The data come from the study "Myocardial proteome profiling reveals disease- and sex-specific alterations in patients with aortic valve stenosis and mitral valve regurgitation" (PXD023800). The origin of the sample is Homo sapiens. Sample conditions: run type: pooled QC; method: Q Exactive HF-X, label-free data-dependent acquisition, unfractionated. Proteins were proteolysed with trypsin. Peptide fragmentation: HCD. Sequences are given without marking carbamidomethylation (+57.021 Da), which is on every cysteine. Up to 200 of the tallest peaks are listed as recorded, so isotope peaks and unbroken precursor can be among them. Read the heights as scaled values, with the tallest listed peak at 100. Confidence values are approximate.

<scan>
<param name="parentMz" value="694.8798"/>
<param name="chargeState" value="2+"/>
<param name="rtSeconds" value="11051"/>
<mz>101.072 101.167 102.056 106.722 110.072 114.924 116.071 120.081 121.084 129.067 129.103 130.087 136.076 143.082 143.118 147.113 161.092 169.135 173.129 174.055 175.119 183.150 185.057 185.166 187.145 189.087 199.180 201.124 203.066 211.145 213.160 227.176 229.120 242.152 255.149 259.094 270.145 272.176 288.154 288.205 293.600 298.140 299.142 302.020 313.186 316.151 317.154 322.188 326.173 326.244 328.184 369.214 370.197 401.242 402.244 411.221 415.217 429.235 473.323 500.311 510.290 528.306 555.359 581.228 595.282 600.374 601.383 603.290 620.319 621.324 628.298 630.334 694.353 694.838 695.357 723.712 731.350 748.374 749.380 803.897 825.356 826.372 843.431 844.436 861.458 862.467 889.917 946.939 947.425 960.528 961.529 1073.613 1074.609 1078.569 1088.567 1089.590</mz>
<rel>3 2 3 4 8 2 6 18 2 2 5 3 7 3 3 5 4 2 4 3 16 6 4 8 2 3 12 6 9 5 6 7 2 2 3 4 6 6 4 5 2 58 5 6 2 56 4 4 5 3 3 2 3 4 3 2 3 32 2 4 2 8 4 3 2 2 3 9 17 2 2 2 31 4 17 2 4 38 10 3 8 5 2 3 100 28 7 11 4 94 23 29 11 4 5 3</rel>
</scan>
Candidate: DSLLVIQW[Dioxidation]NIR
Confidence: 90%
Chemical formula: C62H101N17O19; Explained intensity: 69%; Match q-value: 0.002; From protein: Myosin-7 (MYH7, P12883); Neutral mass: 1387.745 Da
Marked peaks: y1 +R (175.119), y2 +I (288.205), y4 +W[Dioxidation]N (620.319), y5 +Q (748.374), y6 +I (861.458), y7 +V (960.528), y8 +L (1073.613), b2 +DS (203.066), b3 +L (316.151), b4 +L (429.235), b5 +V (528.306), y4-17 (603.290), y5-17 (731.350), y6-17 (844.436), b2-18 (185.057), b3-18 (298.140), b4-18 (411.221), b5-18 (510.290), a3 (288.154), a4 (401.242), a5 (500.311), int SL-28 (173.129), int LV-28 (185.166), int LL-28 (199.180), int SL (201.124), int LV (213.160), int LL (227.176), int IQ (242.152), int LLV (326.244), Q immonium (101.072), b3-18 isotope (299.142), b3 isotope (317.154), y4 isotope (621.324), y5 isotope (749.380), y6 isotope (862.467), y7 isotope (961.529), y8 isotope (1074.609)